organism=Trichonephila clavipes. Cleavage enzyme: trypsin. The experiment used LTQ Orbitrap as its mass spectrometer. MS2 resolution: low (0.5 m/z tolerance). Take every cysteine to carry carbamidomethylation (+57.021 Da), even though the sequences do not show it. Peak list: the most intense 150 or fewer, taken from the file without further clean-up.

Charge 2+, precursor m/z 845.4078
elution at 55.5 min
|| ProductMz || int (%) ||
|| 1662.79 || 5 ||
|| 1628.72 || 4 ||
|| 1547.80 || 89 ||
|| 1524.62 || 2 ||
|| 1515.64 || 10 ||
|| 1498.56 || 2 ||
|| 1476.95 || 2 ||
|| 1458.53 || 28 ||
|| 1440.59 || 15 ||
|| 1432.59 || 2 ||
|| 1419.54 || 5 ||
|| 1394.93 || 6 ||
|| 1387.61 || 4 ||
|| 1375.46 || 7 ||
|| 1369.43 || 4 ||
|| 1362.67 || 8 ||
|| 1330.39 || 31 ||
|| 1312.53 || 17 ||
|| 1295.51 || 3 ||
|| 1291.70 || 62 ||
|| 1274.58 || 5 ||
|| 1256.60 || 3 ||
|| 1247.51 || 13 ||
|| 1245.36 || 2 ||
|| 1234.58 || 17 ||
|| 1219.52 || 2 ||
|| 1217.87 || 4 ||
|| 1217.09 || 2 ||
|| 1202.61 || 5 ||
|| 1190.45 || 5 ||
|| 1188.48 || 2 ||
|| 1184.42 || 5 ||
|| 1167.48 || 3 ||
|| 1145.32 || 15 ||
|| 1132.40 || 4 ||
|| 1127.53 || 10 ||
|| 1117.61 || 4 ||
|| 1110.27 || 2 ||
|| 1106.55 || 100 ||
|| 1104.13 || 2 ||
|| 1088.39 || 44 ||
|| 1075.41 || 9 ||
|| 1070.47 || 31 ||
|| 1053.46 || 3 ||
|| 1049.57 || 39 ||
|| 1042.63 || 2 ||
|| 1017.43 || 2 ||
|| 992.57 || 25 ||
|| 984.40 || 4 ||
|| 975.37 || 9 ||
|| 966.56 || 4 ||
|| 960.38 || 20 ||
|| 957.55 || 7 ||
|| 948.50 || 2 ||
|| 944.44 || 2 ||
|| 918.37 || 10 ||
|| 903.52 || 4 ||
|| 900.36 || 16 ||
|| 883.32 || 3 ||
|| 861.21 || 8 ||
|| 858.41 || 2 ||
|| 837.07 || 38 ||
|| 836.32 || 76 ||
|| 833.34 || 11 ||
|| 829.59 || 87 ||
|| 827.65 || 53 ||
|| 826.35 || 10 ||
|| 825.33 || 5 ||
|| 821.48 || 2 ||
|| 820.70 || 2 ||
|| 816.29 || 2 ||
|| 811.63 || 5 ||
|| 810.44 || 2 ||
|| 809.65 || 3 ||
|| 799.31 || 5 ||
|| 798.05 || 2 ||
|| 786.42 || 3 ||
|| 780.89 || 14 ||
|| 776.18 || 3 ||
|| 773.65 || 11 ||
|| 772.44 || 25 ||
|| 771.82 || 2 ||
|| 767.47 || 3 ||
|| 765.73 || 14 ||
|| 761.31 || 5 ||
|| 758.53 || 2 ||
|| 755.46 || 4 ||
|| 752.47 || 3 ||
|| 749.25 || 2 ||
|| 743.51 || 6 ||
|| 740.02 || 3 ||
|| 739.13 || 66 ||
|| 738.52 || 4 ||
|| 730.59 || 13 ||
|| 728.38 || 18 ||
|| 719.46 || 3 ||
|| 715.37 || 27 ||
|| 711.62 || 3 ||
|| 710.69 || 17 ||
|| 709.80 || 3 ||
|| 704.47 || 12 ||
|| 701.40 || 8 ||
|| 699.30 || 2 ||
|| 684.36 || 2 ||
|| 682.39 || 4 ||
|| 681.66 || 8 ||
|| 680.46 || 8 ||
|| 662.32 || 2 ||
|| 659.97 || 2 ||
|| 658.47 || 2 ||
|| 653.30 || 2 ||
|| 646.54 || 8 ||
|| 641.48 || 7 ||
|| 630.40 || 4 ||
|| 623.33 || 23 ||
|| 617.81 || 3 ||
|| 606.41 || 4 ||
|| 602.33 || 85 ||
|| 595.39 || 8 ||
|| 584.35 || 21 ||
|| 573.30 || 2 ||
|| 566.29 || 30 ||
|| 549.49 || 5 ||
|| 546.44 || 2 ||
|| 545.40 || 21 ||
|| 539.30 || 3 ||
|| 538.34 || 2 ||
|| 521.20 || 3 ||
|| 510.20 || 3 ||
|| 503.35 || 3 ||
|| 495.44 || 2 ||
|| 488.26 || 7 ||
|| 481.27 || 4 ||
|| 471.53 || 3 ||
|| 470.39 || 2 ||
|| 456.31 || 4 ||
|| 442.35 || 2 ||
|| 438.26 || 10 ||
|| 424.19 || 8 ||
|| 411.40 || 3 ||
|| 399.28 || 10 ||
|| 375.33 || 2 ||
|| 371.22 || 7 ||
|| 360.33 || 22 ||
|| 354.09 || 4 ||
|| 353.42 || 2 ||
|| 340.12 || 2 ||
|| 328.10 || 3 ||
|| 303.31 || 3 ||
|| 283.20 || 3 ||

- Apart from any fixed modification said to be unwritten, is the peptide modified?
  Nope.

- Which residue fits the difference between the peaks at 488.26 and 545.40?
  The two peaks differ by 57.14; this matches glycine (G), residue mass 57.02.

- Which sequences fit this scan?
  AAAGGAGQGGYGGLGGQGAGR
Certainty: very high
Other contenders: none close

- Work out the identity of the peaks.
  303.31 -> y3, 360.33 -> y4, 488.26 -> y5, 545.40 -> y6, 602.33 -> y7, 715.37 -> y8, 772.44 -> y9, 829.59 -> y10, 992.57 -> y11, 1049.57 -> y12, 1106.55 -> y13, 1234.58 -> y14, 617.81 -> y14++, 1291.70 -> y15, 646.54 -> y15++, 1362.67 -> y16, 710.69 -> y17++, 739.13 -> y18++, 1547.80 -> y19, 399.28 -> b6, 456.31 -> b7, 584.35 -> b8, 641.48 -> b9, 918.37 -> b12, 1202.61 -> b16, 1387.61 -> b18, 1515.64 -> b20, 470.39 -> y5-H2O, 755.46 -> y9-NH3, 438.26 -> b7-H2O, 566.29 -> b8-H2O, 623.33 -> b9-H2O, 900.36 -> b12-H2O, 957.55 -> b13-H2O, 1070.47 -> b14-H2O, 1127.53 -> b15-H2O, 371.22 -> a6, 1117.61 -> a15, 836.32 -> precursor-H2O++, 546.44 -> y6 iso1

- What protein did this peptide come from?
  Major ampullate spidroin 1A variant 3 (MaSp1A3, A0A8X7BJJ3), residues 275 to 295; number of other genes with the same peptide: 3.

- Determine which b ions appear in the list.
  b6, b7, b8, b9, b12, b16, b18 and b20.

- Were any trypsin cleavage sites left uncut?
  Zero missed sites.